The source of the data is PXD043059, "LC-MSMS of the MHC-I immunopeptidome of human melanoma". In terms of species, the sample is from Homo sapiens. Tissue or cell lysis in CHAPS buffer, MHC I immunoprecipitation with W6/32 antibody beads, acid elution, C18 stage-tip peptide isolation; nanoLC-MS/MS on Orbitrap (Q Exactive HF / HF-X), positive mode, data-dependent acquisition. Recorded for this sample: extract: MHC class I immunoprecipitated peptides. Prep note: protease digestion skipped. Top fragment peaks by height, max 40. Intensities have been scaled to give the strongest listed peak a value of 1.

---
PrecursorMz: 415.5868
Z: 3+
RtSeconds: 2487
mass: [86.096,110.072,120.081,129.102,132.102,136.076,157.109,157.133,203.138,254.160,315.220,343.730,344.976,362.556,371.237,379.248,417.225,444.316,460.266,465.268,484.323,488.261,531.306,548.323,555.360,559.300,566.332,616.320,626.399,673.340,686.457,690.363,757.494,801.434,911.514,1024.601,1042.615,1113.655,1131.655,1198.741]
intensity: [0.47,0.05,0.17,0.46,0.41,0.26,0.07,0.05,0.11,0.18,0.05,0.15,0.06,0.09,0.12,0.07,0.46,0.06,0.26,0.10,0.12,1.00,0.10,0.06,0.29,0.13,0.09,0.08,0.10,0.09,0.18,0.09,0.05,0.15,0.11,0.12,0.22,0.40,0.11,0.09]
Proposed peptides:
1. RPYAAGGKKLAL (0.99)
PTMs: none | Formula: C57H97N17O14 | Error: -1.2 ppm | Matched intensity: 75% | Bonds covered: 10 of 11 | Protein: Serine-rich coiled-coil domain-containing protein 2 (CCSER2, Q9H7U1) | Precursor neutral mass: 1243.739 Da
Interpreted peaks: 132.102 y1+, 203.138 y2+, 444.316 y4+, 315.220 y6++, 686.457 y7+, 343.730 y7++, 757.494 y8+, 379.248 y8++, 254.160 b2+, 417.225 b3+, 488.261 b4+, 559.300 b5+, 616.320 b6+, 673.340 b7+, 801.434 b8+, 465.268 b9++, 1042.615 b10+, 1113.655 b11+, 911.514 b9-H2O+, 1024.601 b10-H2O+, 548.323 b11-H2O++, 460.266 a4+, 531.306 a5+, 371.237 int(GGKK), 86.096 immonium L/I, 136.076 immonium Y